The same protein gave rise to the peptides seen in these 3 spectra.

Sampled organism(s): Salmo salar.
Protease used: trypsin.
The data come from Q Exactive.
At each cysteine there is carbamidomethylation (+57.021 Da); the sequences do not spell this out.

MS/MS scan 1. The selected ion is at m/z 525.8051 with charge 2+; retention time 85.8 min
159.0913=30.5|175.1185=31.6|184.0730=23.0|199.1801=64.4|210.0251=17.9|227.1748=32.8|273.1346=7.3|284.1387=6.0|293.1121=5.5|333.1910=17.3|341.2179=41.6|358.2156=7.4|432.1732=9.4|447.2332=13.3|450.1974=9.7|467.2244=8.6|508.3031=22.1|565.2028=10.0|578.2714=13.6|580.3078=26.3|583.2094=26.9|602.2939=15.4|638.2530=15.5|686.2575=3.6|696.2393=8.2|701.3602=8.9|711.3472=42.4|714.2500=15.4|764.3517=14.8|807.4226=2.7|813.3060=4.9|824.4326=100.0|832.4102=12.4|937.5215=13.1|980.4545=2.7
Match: IIIMLYER
Confidence: almost certain
Fragment assignments: 175.1185 (y1+) | 199.1801 (a2+) | 227.1748 (b2+) | 293.1121 (internal-YE) | 358.2156 (internal-IIM) | 450.1974 (y3-NH3+) | 467.2244 (y3+) | 580.3078 (y4+) | 711.3472 (y5+) | 824.4326 (y6+) | 937.5215 (y7+)

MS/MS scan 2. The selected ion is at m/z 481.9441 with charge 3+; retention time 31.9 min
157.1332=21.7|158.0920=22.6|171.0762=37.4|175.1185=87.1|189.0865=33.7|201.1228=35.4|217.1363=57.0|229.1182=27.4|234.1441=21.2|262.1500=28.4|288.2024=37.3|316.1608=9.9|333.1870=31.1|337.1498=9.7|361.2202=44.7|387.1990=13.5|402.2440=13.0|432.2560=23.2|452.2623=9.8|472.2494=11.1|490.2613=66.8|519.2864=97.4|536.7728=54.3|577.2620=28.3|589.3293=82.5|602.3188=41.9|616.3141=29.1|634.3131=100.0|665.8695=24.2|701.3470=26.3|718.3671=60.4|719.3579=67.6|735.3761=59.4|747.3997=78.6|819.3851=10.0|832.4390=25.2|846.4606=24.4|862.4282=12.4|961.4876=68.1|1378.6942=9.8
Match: LKIQDKEVEVSR
Confidence: almost certain
Fragment assignments: 158.0920 (y1-NH3+) | 175.1185 (y1+) | 262.1500 (y2+) | 361.2202 (y3+) | 472.2494 (y4-H2O+) | 490.2613 (y4+) | 536.7728 (y9-NH3++) | 589.3293 (y5+) | 665.8695 (y11++) | 701.3470 (y6-NH3+) | 718.3671 (y6+) | 846.4606 (y7+) | 961.4876 (y8+)

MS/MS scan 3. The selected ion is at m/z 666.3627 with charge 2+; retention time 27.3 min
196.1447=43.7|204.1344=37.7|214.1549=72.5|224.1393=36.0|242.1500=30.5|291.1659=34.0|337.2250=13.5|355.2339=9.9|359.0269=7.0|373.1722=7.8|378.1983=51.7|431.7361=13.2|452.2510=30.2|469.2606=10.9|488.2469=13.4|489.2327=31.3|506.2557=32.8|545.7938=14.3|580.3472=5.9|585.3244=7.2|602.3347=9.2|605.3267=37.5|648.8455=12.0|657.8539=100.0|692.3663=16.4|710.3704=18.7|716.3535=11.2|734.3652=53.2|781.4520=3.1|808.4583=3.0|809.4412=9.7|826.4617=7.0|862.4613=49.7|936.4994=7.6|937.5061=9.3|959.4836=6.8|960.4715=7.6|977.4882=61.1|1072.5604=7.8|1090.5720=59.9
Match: QLLDKEVQSSGK
Confidence: almost certain
Fragment assignments: 204.1344 (y2+) | 214.1549 (a2+) | 224.1393 (b2-H2O+) | 242.1500 (b2+) | 291.1659 (y3+) | 337.2250 (b3-H2O+) | 355.2339 (b3+) | 373.1722 (internal-DKE) | 378.1983 (y4+) | 431.7361 (y8++) | 452.2510 (b4-H2O+) | 488.2469 (y5-H2O+) | 489.2327 (y5-NH3+) | 506.2557 (y5+) | 545.7938 (y10++) | 580.3472 (b5-H2O+) | 602.3347 (y11++) | 605.3267 (y6+) | 657.8539 (precursor-NH3++) | 710.3704 (b6-NH3+) | 716.3535 (y7-H2O+) | 734.3652 (y7+) | 808.4583 (b7-H2O+) | 809.4412 (b7-NH3+) | 826.4617 (b7+) | 862.4613 (y8+) | 937.5061 (b8-NH3+) | 959.4836 (y9-H2O+) | 960.4715 (y9-NH3+) | 977.4882 (y9+) | 1072.5604 (y10-H2O+) | 1090.5720 (y10+)

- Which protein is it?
  Inter-alpha-trypsin inhibitor heavy chain H3 isoform X1 (LOC106583443, A0A1S3P657).

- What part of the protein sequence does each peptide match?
  QLLDKEVQSSGK (539-550), IIIMLYER (834-841), LKIQDKEVEVSR (881-892).

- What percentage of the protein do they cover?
  The peptides cover 32 of the 929 residues, i.e. 3%.